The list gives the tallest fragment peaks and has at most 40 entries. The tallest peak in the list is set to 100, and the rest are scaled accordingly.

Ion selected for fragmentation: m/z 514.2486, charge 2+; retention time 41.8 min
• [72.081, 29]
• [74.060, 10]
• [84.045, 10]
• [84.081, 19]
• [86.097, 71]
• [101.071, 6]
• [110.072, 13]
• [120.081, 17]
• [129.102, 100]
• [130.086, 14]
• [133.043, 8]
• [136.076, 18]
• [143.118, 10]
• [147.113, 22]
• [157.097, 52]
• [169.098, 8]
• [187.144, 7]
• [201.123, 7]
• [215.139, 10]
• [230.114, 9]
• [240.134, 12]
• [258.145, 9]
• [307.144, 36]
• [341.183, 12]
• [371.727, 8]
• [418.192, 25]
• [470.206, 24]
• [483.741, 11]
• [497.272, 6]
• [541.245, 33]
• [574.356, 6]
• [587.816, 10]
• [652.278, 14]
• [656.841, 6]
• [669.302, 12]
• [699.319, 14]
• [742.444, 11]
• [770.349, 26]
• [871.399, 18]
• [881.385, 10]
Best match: (carb)-LTTQAYC(cam)K
Posterior probability: 99%
Mods: carbamylation on the N-terminus and carbamidomethylation on C7
Theoretical neutral mass: 1026.4804 Da
Matched intensity: 73%
Source protein: ER membrane protein complex subunit 8 (EMC8, O43402)
Position in protein: 6-13
Residues the ladder does not order: none
Annotation: 74.060 -> imm. T, 84.045 -> imm. Q-NH3, 84.081 -> imm. K-NH3, 86.097 -> imm. L/I, 101.071 -> imm. Q, 129.102 -> a1, 130.086 -> y1-NH3, 133.043 -> imm. C(cam), 136.076 -> imm. Y, 147.113 -> y1, 157.097 -> b1, 230.114 -> int(TQ), 240.134 -> b2-H2O, 258.145 -> b2, 307.144 -> y2, 341.183 -> b3-H2O, 470.206 -> y3, 541.245 -> y4, 652.278 -> y5-NH3, 669.302 -> y5, 770.349 -> y6, 871.399 -> y7, 881.385 -> b7

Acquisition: The sample is from Homo sapiens. Sample conditions: strain: U2OS; treatment: hydroxyurea; time: 2 h; extract: His10-SUMO-2 conjugate purification (denaturing). The protein sample was treated with trypsin for digestion. Frag. method: HCD.